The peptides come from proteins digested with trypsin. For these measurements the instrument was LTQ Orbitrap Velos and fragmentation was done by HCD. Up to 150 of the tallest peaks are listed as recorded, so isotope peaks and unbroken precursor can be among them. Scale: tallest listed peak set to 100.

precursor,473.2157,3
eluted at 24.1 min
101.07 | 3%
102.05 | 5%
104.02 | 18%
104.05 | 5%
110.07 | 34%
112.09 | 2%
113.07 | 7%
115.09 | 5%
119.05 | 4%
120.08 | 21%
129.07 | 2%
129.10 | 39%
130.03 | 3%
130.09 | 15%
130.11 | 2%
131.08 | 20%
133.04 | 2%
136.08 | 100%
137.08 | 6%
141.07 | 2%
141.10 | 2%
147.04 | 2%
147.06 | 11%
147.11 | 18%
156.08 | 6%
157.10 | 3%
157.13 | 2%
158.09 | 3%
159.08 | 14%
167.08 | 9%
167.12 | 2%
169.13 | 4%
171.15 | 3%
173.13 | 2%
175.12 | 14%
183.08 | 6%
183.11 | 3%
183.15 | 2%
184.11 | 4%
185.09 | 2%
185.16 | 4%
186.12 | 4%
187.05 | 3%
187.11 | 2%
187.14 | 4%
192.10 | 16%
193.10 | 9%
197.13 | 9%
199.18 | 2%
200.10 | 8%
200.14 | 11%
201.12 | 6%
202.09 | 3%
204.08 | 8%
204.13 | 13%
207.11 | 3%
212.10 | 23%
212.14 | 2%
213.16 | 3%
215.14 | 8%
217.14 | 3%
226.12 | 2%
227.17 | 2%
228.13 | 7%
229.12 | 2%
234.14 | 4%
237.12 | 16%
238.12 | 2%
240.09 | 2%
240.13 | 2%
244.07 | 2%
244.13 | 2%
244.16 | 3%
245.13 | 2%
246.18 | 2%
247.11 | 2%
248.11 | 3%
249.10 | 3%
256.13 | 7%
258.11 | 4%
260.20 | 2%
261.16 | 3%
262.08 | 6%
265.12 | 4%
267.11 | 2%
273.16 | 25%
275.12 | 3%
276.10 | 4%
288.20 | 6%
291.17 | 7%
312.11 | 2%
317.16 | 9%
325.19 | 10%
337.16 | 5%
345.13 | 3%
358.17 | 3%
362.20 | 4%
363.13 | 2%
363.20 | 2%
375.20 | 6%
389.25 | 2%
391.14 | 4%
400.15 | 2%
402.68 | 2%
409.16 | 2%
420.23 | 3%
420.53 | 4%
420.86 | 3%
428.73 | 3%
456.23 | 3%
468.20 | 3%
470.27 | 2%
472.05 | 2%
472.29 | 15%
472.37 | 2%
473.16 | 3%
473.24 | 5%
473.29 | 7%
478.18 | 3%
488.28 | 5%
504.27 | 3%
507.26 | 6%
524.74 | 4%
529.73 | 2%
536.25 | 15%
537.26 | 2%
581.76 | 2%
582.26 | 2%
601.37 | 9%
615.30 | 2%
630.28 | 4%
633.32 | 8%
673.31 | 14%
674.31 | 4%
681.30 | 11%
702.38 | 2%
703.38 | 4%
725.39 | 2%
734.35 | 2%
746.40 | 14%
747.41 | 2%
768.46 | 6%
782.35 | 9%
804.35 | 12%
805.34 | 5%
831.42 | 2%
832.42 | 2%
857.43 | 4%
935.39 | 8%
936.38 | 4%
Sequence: ASPNLMMHC[Propionamide]ASGK, probability 90%
Modified residues: propionamide on C9
Precursor mass error: -4.2 ppm
Cleavages seen: 11 of 12
Precursor neutral mass: 1416.625 Da
Residues the ladder does not order: A1-S2
Fragment matches:
y1-H2O 129.10
Imm-H 110.07
y3-H2O 273.16
a2 131.08
y1 147.11
y1-NH3 130.09
y5 536.25
y6 673.31
b2 159.08
y2 204.13
y7 804.35
internal-PNL 325.19
y8 935.39
y3 291.17
b3 256.13
a3 228.13
Imm-M 104.05
y6(2+) 337.16
y11(3+) 420.53
y9(2+) 524.74
y2-H2O 186.12
y6+i 674.31
y11(2+) 630.28
y4 362.20
y8(2+) 468.20
internal-PNLM 456.23
y11(3+)+i 420.86
b3-H2O 238.12
y10(2+) 581.76
y5+i 537.26
y10(2+)+i 582.26
y1-H2O+i 130.11
y7(2+) 402.68
y2-NH3 187.11
b2-H2O 141.07